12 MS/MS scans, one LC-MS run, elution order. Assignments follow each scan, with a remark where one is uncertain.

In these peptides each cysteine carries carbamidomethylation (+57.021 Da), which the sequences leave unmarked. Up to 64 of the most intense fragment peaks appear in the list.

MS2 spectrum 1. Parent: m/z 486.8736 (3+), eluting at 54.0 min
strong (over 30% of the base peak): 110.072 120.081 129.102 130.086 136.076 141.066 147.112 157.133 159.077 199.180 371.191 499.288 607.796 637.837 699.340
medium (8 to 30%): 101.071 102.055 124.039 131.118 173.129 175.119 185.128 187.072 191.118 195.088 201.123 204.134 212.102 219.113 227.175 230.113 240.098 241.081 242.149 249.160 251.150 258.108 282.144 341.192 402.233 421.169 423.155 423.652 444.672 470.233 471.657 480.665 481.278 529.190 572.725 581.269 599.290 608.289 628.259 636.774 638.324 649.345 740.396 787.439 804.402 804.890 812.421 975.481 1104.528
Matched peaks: y(1) +K at 147.11, y(4) +PSA at 402.23, y(5) +P at 499.29, y(12)(2+) at 636.77, b(2) +GE at 187.07, b(3) +A at 258.11, y(1)-18 at 129.10, y(1)-17 at 130.09, y(2)-17 at 201.12, y(5)-18 at 481.28, y(12)-17(2+) at 628.26, b(3)-18 at 240.10, a(2) at 159.08, a(3) at 230.11, int(PPS) at 282.14, immonium E at 102.06, immonium F at 120.08
Interpretation: GEATVSFDDPPSAK with a calcium ion in place of two protons (+37.947 Da); the site is not settled - 40%

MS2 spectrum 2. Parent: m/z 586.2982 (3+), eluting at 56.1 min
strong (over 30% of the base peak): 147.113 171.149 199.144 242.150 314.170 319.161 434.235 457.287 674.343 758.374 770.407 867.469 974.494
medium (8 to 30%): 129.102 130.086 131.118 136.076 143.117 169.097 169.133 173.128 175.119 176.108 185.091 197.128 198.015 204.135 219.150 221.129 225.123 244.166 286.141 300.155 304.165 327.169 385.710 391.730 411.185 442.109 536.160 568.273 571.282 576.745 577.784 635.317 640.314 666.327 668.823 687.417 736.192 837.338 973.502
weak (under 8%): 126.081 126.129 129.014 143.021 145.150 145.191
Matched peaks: y(1) +K at 147.11, y(4) +PGR at 457.29, y(7) +PTD at 770.41, y(7)(2+) at 385.71, y(8) +P at 867.47, y(8)(2+) at 434.24, y(10)(2+) +CN at 571.28, y(14)(2+) at 758.37, b(2) +IQ at 242.15, y(1)-18 at 129.10, y(1)-17 at 130.09, b(2)-17 at 225.12, int(FVG) at 304.17, int(PPTD) at 411.19
Interpretation: IQFVGACNPPTDPGRK - 90%
Calculated monoisotopic mass: 1755.8726 Da
Protein: Cytoplasmic dynein 1 heavy chain 1 (Dync1h1, Q9JHU4)
Residues the ladder does not order: I1-Q2, F3-A6, C7-N8, P10-D12, P13-R15

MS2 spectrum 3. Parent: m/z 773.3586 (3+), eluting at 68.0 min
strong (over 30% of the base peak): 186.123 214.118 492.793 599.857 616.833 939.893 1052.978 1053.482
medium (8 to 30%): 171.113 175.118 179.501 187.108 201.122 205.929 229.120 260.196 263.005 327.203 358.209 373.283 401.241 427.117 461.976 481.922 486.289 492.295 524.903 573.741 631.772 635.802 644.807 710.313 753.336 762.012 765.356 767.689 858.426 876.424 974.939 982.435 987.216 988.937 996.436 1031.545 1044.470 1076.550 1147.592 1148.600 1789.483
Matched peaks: y(16)(2+) at 939.89, y(17)(2+) +I at 996.44, y(18)(2+) +I at 1052.98, b(2) +NV at 214.12, b(3) +I at 327.20, b(17)(2+) at 982.44, y(2)-17 at 201.12, y(18)-17(2+) at 1044.47, a(2) at 186.12, prec-17(3+) at 767.69, y(18)(2+) 13C at 1053.48
Interpretation: NVIIWGNHSSTQYPDVNHAK with a calcium ion in place of two protons (+37.947 Da) (unlocalised) - 40%

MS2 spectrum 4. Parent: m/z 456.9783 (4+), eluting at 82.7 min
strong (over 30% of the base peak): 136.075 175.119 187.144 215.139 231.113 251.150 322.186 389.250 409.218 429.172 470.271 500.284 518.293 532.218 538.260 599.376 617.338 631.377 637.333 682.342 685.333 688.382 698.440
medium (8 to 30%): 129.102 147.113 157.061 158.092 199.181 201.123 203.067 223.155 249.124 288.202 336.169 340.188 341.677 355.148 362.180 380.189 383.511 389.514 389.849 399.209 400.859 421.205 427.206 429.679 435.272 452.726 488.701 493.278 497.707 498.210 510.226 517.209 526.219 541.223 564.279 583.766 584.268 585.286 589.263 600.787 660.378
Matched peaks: y(1) +R at 175.12, y(2) +L at 288.20, y(3) +T at 389.25, y(4) +E at 518.29, y(5) +I at 631.38, b(2) +HL at 251.15, b(3) +E at 380.19, b(4) +I at 493.28, b(7)(2+) +NPD(ca) at 429.17, b(8)(2+) +H at 497.71, b(9)(2+) +S at 541.22, y(1)-17 at 158.09, y(4)-18 at 500.28, y(10)-18(2+) at 600.79, b(3)-18 at 362.18, b(8)-18(2+) at 488.70, b(9)-18(2+) at 532.22, a(2) at 223.16, prec-17(4+) at 452.73, b(8)(2+) 13C at 498.21
Interpretation: HLEINPDHSIIETLR and a calcium ion in place of two protons (+37.947 Da), position not fixed by the fragments - 90%
Protein: Heat shock protein HSP 90-alpha (Hsp90aa1, P07901)

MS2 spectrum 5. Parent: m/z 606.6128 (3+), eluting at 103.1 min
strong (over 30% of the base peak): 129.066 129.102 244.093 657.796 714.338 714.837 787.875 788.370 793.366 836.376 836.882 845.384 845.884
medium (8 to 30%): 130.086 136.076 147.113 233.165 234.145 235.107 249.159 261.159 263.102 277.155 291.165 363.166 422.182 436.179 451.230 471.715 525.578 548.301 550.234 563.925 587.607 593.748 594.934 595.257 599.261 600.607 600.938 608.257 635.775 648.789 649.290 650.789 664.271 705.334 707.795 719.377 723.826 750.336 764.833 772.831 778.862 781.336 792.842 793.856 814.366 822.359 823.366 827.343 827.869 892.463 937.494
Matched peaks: y(1) +K at 147.11, y(2) +S at 234.15, y(3) +G at 291.17, y(6) +GSL at 548.30, y(12)(2+) at 608.26, y(13)(2+) +V at 657.80, y(14)(2+) +L at 714.34, y(15)(2+) +F at 787.88, y(16)(2+) +D at 845.38, y(16)(3+) at 563.93, y(17)(3+) +A at 587.61, b(2) +GA at 129.07, b(3) +D at 244.09, y(1)-18 at 129.10, y(1)-17 at 130.09, y(12)-18(2+) at 599.26, y(13)-18(2+) at 648.79, y(14)-18(2+) at 705.33, y(15)-18(2+) at 778.86, y(16)-18(2+) at 836.38, prec-18(3+) at 600.61, prec-17(3+) at 600.94, int(FL-28) at 233.17, int(DF-28) at 235.11, int(FL) at 261.16, int(DF) at 263.10, y(13)-18(2+) 13C at 649.29, y(14)(2+) 13C at 714.84, y(15)(2+) 13C at 788.37, y(16)-18(2+) 13C at 836.88, y(16)(2+) 13C at 845.88
Interpretation: GADFLVTEVENGGSLGSK with a calcium ion in place of two protons (+37.947 Da) (unlocalised) - 90%
Protein: Pyruvate kinase PKM (Pkm, P52480)

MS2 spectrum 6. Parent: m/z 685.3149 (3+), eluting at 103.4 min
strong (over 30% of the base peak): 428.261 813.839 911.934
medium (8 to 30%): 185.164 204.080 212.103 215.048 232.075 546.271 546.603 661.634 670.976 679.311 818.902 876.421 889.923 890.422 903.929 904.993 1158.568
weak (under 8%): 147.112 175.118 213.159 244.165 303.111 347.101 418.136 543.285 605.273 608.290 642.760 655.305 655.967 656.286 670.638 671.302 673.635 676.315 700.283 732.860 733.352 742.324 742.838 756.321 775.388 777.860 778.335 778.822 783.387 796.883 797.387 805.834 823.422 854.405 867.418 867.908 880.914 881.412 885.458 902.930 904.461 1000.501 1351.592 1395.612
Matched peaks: y(1) +R at 175.12, y(4) +PVG at 428.26, y(12)(2+) at 676.32, y(13)(2+) +L at 732.86, y(14)(2+) +T at 783.39, y(15)(2+) +A at 818.90, y(16)(2+) +D at 876.42, y(17)(2+) +A at 911.93, y(17)(3+) at 608.29, y(18)(3+) +C at 661.63, b(2) +AC at 232.08, b(3) +A at 303.11, b(4) +D at 418.14, y(16)-18(2+) at 867.42, y(16)-17(2+) at 867.91, y(17)-18(2+) at 902.93, a(2) at 204.08, prec-18(3+) at 679.31, int(CAD) at 347.10
Interpretation: ACADATLSQITNNIDPVGR plus a calcium ion in place of two protons (+37.947 Da), site not determined - 40%

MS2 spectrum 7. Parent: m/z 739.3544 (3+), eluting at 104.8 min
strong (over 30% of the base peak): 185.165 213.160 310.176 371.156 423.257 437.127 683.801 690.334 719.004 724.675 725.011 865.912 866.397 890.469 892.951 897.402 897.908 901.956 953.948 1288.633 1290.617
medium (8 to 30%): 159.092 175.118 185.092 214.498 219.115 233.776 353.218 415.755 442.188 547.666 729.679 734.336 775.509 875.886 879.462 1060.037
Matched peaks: y(2) +YK at 310.18, y(3) +L at 423.26, y(15)(2+) at 890.47, b(2) +SP at 185.09, b(4) +D(na)D at 437.13, b(12)(2+) at 683.80, b(16)(2+) at 897.40, b(17)(2+) +L at 953.95, b(16)(2+) 13C at 897.91
Interpretation: SPDDPSRYITPDQLADLYK plus a sodium ion in place of a proton (+21.982 Da), site not determined - 40%

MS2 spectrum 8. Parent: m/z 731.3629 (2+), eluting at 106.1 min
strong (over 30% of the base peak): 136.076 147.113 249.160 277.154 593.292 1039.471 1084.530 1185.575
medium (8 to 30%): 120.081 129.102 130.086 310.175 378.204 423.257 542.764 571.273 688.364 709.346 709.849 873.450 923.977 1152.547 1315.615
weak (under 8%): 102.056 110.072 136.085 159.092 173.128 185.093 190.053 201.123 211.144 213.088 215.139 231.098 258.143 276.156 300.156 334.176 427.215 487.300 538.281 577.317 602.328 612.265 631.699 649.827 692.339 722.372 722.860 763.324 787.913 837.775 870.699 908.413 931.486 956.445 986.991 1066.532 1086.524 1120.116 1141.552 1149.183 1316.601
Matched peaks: y(1) +K at 147.11, y(2) +Y at 310.18, y(3) +L at 423.26, y(4) +D at 538.28, y(9) at 1084.53, y(9)(2+) at 542.76, y(10) +T at 1185.58, y(10)(2+) at 593.29, y(11)(2+) +I at 649.83, b(2) +YI at 277.15, b(3) +T at 378.20, b(5) +PD(na) at 612.27, b(9) at 1039.47, b(10) +L at 1152.55, b(11) +Y at 1315.62, y(1)-18 at 129.10, y(1)-17 at 130.09, a(2) at 249.16, prec-17(2+) at 722.86, int(IT) at 215.14, int(LAD) at 300.16, immonium Y at 136.08
Interpretation: YITPDQLADLYK plus a sodium ion in place of a proton (+21.982 Da), site not determined - 90%
Protein: Alpha-enolase (Eno1, P17182)

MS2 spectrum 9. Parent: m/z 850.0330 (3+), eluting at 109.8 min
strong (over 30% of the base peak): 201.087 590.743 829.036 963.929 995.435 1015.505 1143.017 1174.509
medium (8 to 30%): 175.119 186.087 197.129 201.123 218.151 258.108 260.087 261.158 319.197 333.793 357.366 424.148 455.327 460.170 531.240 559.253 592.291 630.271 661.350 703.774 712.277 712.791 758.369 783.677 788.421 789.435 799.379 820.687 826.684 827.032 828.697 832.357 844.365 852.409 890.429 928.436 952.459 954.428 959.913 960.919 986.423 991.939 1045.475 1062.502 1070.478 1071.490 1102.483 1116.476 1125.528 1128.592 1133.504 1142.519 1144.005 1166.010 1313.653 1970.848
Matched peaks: y(2) +AK at 218.15, y(3) +T at 319.20, y(6) +SGE at 592.29, y(8) +M(ox)L at 852.41, y(10) +CI at 1125.53, y(13)(2+) +GAD(ca) at 703.77, y(18)(2+) at 959.91, y(19)(2+) +A at 995.44, y(21)(2+) +DV at 1102.48, y(23)(2+) +GS at 1174.51, b(2) +AE at 201.09, b(3) +G at 258.11, b(5) +SD at 460.17, b(7) +VA at 630.27, b(12) at 1142.52, y(2)-17 at 201.12, y(19)-18(2+) at 986.42, y(21)-64(2+) at 1070.48, y(23)-17(2+) at 1166.01, prec-64(3+) at 828.70, prec-17(3+) at 844.37, int(GSD) at 260.09, prec-64(3+) 13C at 829.04
Interpretation: AEGSDVANAVLDGADCIM(ox)LSGETAK + a calcium ion in place of two protons (+37.947 Da) (site open) - 90%
Protein: Pyruvate kinase PKM (Pkm, P52480)

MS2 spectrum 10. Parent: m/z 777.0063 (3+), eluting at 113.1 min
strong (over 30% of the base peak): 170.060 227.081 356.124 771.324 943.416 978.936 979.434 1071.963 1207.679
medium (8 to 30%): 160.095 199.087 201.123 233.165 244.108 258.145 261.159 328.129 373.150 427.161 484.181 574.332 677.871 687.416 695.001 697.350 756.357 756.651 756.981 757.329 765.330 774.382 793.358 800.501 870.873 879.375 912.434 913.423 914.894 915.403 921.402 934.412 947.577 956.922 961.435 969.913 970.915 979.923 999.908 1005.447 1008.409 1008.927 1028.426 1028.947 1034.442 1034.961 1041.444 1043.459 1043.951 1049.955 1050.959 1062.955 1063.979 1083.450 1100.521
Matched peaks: y(6) at 756.36, y(8) +GV at 912.43, y(10) +ST at 1100.52, y(15)(2+) at 879.38, y(16)(2+) +A at 914.89, y(17)(2+) +G at 943.42, y(18)(2+) +A at 978.94, y(19)(2+) +E at 1043.46, y(20)(2+) +G at 1071.96, b(2) +WG at 244.11, b(3) +E at 373.15, y(2)-18 at 258.15, y(15)-17(2+) at 870.87, y(17)-18(2+) at 934.41, y(18)-18(2+) at 969.91, y(19)-18(2+) at 1034.44, y(20)-18(2+) at 1062.96, prec-17(3+) at 771.32, y(16)(2+) 13C at 915.40, y(18)(2+) 13C at 979.43, y(19)(2+) 13C at 1043.95
Interpretation: WGEAGAEYVVESTGVFTTMEK with a calcium ion in place of two protons (+37.947 Da) (unlocalised) - 40%

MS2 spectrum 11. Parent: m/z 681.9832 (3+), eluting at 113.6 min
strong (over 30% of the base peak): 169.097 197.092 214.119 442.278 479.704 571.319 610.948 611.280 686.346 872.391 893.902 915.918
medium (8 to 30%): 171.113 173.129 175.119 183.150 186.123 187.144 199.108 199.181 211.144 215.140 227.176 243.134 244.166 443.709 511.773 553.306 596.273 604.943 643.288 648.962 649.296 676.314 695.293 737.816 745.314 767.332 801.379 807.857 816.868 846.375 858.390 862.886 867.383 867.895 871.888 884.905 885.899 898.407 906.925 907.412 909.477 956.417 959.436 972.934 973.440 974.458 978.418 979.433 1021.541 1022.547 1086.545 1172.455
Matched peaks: y(1) +R at 175.12, y(4) +PLG at 442.28, y(5) +E at 571.32, y(6) +D at 686.35, y(7) +D at 801.38, y(10) +ITA at 1086.55, y(13)(2+) +FFD(ca) at 767.33, y(14)(2+) +V at 816.87, y(15)(2+) +T at 867.38, y(16)(2+) +P at 915.92, y(16)(3+) at 610.95, y(17)(2+) +N at 972.93, y(17)(3+) at 648.96, b(2) +VN at 214.12, y(5)-18 at 553.31, y(9)-17 at 956.42, y(14)-18(2+) at 807.86, y(15)-18(2+) at 858.39, y(16)-18(2+) at 906.93, y(16)-17(2+) at 907.41, b(2)-17 at 197.09, a(2) at 186.12, prec-17(3+) at 676.31, int(LG) at 171.11, int(PL-28) at 183.15, int(IT-28) at 187.14, int(PT) at 199.11, int(PL) at 211.14, int(IT) at 215.14, y(16)(3+) 13C at 611.28, y(17)(3+) 13C at 649.30, y(17)(2+) 13C at 973.44
Interpretation: VNPTVFFDITADDEPLGR, carrying a calcium ion in place of two protons (+37.947 Da) at an undetermined site - 90%
Protein: Peptidyl-prolyl cis-trans isomerase A (Ppia, P17742)

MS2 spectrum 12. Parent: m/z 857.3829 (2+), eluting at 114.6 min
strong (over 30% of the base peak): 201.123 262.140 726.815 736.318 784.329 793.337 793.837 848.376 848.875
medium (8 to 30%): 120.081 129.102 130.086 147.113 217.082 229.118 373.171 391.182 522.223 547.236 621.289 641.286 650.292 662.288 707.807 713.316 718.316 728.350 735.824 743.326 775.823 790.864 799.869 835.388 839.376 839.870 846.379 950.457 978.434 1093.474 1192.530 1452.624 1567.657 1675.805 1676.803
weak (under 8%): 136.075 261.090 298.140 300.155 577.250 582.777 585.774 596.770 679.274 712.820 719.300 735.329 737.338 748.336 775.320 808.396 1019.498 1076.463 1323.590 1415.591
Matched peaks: y(1) +K at 147.11, y(2) +D at 262.14, y(3) +E at 391.18, y(4) +M at 522.22, y(5) +V at 621.29, y(6) +D at 736.32, y(7) +V at 835.39, y(9) +AL at 1019.50, y(11)(2+) +E(ca)L at 650.29, y(12)(2+) +D at 707.81, y(13)(2+) +A at 743.33, y(14)(2+) +L at 799.87, b(2) +DL at 229.12, b(3) +A at 300.16, b(9) at 978.43, b(10) +D at 1093.47, b(11) +V at 1192.53, b(12) +M at 1323.59, b(13) +E at 1452.62, b(14) +D at 1567.66, y(1)-18 at 129.10, y(1)-17 at 130.09, y(3)-18 at 373.17, y(6)-18 at 718.32, y(6)-17 at 719.30, y(11)-18(2+) at 641.29, y(14)-18(2+) at 790.86, a(2) at 201.12, prec-18(2+) at 848.38, prec-17(2+) at 848.88, int(ME) at 261.09
Interpretation: DLADELALVDVMEDK with a calcium ion in place of two protons (+37.947 Da) (unlocalised) - 90%
Protein: L-lactate dehydrogenase A chain (Ldha, P06151)

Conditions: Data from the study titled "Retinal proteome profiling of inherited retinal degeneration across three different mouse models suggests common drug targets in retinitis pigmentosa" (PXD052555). The sample analysed here came from Mus musculus. Experimental condition: material: retina; genotype: wild type; health: healthy; time: postnatal day 38; setting: dark rearing to postnatal day 28, then cyclic light rearing for 9 days; sex: male. The sample was digested using trypsin. Recorded with HCD fragmentation (instrument: Q Exactive).